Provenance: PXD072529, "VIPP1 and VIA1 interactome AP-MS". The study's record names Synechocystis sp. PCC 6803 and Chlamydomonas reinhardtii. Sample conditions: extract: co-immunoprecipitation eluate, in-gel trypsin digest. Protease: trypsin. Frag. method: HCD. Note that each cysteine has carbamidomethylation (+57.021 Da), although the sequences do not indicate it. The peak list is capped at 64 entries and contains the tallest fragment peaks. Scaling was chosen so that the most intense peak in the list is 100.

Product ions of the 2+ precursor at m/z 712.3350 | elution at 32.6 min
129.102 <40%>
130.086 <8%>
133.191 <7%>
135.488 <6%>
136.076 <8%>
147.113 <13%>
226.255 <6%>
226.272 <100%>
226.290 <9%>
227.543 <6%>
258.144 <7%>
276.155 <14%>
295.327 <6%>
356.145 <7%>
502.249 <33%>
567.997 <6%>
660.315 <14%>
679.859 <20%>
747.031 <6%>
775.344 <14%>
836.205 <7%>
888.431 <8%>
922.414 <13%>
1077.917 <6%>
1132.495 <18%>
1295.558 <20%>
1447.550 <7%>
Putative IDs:
#1 KYDEIDSAPEEK (confidence 99%)
Error: +2.8 ppm
Source protein: Elongation factor Tu, chloroplastic (tufA, P17746)
Taxon: Chlamydomonas reinhardtii
Precursor neutral mass: 1422.655 Da
Residues the ladder does not order: D3-E4, S7-A8, P9-E10
What each peak is:
129.102 <40%> y(1)-H2O+
130.086 <8%> y(1)-NH3+
133.191 <7%> ?
135.488 <6%> ?
136.076 <8%> imm Y
147.113 <13%> y(1)+
226.255 <6%> ?
226.272 <100%> ?
226.290 <9%> ?
227.543 <6%> ?
258.144 <7%> y(2)-H2O+
276.155 <14%> y(2)+
295.327 <6%> ?
356.145 <7%> internal-PEE
502.249 <33%> y(4)+
567.997 <6%> ?
660.315 <14%> y(6)+
679.859 <20%> ?
747.031 <6%> ?
775.344 <14%> y(7)+
836.205 <7%> ?
888.431 <8%> y(8)+
922.414 <13%> b(8)+
1077.917 <6%> ?
1132.495 <18%> y(10)+
1295.558 <20%> y(11)+
1447.550 <7%> ?